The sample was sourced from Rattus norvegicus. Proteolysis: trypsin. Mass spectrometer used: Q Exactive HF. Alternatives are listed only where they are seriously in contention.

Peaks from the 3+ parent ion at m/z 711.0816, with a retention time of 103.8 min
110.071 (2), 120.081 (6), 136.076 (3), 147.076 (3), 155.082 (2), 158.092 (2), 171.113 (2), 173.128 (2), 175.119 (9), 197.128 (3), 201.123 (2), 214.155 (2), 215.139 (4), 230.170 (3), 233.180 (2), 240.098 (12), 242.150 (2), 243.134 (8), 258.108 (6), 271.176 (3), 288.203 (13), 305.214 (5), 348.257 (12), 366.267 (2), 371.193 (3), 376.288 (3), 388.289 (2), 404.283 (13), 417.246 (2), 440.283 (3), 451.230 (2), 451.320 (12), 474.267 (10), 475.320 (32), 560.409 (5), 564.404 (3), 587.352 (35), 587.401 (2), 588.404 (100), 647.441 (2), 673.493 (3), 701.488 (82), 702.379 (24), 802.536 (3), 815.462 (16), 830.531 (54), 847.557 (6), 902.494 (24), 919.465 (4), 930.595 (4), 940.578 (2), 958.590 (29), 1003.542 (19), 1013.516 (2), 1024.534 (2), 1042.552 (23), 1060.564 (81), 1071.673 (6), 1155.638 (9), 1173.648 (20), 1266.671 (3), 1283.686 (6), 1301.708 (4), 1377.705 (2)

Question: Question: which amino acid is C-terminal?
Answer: Arginine, symbol R.

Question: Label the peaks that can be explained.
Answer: 175.119 = y1, 288.203 = y2, 417.246 = y3, 474.267 = y4, 587.352 = y5, 702.379 = y6, 815.462 = y7, 902.494 = y8, 1003.542 = y9, 1060.564 = y10, 1173.648 = y11, 1301.708 = y12, 404.283 = b1, 475.320 = b2, 588.404 = b3, 701.488 = b4, 830.531 = b5, 958.590 = b6, 1071.673 = b7, 158.092 = y1-NH3, 271.176 = y2-NH3, 1042.552 = y10-H2O, 1155.638 = y11-H2O, 1283.686 = y12-H2O, 940.578 = b6-H2O, 376.288 = a1, 560.409 = a3, 673.493 = a4, 802.536 = a5, 930.595 = a6, 171.113 = int LG, 173.128 = int SL-CO, 201.123 = int SL, 214.155 = int QL-CO, 215.139 = int LE-CO, 240.098 = int EQ-H2O, 242.150 = int QL, 243.134 = int LE, 258.108 = int EQ, 371.193 = int LEQ, 305.214 = whole tag

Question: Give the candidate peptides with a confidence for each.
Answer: (+304.21)-VALLEQLGTSLDLGELR, probability 0.99